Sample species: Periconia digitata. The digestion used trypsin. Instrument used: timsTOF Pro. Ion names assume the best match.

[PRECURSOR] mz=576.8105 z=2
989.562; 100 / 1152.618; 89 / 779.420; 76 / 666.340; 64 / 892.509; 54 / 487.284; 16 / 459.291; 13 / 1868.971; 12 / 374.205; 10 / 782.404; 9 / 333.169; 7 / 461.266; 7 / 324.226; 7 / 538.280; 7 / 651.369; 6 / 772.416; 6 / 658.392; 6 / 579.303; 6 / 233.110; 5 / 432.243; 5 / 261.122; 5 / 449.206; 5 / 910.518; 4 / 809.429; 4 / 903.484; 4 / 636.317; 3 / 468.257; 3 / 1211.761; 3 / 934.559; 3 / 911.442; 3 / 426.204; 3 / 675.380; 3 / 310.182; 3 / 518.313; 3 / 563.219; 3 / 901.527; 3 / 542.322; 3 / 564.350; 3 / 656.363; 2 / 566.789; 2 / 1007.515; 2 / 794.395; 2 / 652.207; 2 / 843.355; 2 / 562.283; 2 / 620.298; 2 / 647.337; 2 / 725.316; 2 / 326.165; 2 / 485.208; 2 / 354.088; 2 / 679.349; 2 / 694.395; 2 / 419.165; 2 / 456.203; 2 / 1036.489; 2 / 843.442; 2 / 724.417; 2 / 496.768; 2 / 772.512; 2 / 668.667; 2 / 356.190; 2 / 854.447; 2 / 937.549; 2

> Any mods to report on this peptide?
No, nothing to report.

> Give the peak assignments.
y9: 989.56
precursor: 1152.62
y7: 779.42
y6: 666.34
y8: 892.51
b4: 487.28
a4: 459.29
b3: 374.21
int. PLI: 324.23
y5: 579.30
y4: 432.24
b2: 261.12
y5-NH3: 562.28
b3-H2O: 356.19

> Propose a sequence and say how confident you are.
YPLISFVDAK [0.99]
Likely also present: ELEMLLDYK/2 at m/z 577.29, with y4 538.28, y5 651.37, y6 782.40, y7 911.44